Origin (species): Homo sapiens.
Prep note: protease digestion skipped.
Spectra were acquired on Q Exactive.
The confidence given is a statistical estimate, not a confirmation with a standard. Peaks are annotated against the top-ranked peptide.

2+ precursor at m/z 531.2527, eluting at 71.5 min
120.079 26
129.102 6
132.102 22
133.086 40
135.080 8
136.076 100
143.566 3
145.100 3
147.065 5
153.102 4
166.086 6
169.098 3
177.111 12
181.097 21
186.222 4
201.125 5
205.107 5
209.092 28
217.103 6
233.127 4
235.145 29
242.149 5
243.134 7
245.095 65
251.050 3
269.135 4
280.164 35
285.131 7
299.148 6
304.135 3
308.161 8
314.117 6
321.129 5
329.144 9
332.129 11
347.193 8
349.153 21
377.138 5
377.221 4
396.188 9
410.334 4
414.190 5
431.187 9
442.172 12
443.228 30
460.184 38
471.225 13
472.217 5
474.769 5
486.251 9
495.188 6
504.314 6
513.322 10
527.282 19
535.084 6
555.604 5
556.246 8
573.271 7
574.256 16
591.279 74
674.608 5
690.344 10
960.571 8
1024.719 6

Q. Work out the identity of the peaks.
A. y1 +L 132.102 | y3 +SQ 347.193 | y5 +PM[+15.9949] 591.279 | b2 +[-17.0265]-QP 209.092 | b3 +V 308.161 | b4 +Y 471.225 | y2-H2O 242.149 | y2-NH3 243.134 | y5-CH4SO 527.282 | y5-H2O 573.271 | y5-NH3 574.256 | y6-CH4SO 690.344 | a2 181.097 | a3 280.164 | a4 443.228 | internal PM[+15.9949]S-H2O 314.117 | internal PM[+15.9949]S 332.129 | internal PM[+15.9949]SQ 460.184 | internal YPM[+15.9949]S 495.188 | Y immonium 136.076

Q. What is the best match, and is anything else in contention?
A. [-17.0265]-QPVYPM[+15.9949]SQL 0.99

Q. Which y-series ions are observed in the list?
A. y1, y3 and y5.